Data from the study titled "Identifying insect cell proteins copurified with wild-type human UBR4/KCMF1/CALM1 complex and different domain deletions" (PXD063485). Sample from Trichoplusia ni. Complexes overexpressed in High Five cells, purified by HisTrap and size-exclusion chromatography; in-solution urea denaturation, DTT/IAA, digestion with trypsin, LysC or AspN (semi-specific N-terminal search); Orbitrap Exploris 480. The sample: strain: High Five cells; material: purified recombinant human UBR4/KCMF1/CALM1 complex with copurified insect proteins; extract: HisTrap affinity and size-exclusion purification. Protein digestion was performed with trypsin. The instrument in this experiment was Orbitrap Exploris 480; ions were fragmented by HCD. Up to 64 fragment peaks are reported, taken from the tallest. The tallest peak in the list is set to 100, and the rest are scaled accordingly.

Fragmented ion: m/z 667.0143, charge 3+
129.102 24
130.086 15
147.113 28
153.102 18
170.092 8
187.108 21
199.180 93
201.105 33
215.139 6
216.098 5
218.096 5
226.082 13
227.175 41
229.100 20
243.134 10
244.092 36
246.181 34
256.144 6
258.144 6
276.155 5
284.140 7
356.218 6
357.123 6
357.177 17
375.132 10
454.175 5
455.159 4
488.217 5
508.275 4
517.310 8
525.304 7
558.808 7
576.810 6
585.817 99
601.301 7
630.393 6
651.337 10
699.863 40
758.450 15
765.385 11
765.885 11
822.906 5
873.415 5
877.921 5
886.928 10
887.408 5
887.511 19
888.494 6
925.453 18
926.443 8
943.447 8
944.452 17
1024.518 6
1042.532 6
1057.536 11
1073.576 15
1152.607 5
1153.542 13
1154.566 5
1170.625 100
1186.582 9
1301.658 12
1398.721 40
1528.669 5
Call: LLENMPMPWEQIRDVK
Assignment confidence: 90%
Lower-ranked matches: nothing close
Formula: C89H143N23O25S2; Theoretical neutral mass: 1998.0067 Da; Mass error: +7.2 ppm; Species: Trichoplusia ni; Observed mass: 1998.021 Da
Ion assignments:
| m/z | ion |
|---|---|
| 1170.63 | y9 |
| 585.82 | y9^2 |
| 199.18 | a2 |
| 227.18 | b2 |
| 1398.72 | y11 |
| 699.86 | y11^2 |
| 244.09 | internal-EN |
| 246.18 | y2 |
| 201.11 | internal-MP-CO |
| 147.11 | y1 |
| 129.10 | y1-H2O |
| 229.10 | internal-MP |
| 357.18 | internal-LEN |
| 130.09 | y1-NH3 |
| 1073.58 | y8 |
| 758.45 | y6 |
| 226.08 | internal-EN-H2O |
| 1301.66 | y10 |
| 765.89 | y12^2+i |
| 765.39 | y12^2 |
| 243.13 | internal-LE |
| 886.93 | y14^2 |
| 375.13 | internal-ENM |
| 651.34 | y10^2 |
| 926.44 | b8 |
| 517.31 | y4 |
| 284.14 | internal-PW |
| 601.30 | b5 |
| 256.14 | internal-PW-CO |
| 630.39 | y5 |
| 215.14 | internal-LE-CO |
| 356.22 | b3 |
| 357.12 | internal-ENM-H2O |
| 576.81 | y9-H2O^2 |
| 877.92 | y14-H2O^2 |
| 216.10 | internal-EN-CO |
| 1152.61 | y9-H2O |
| 488.22 | internal-LENM |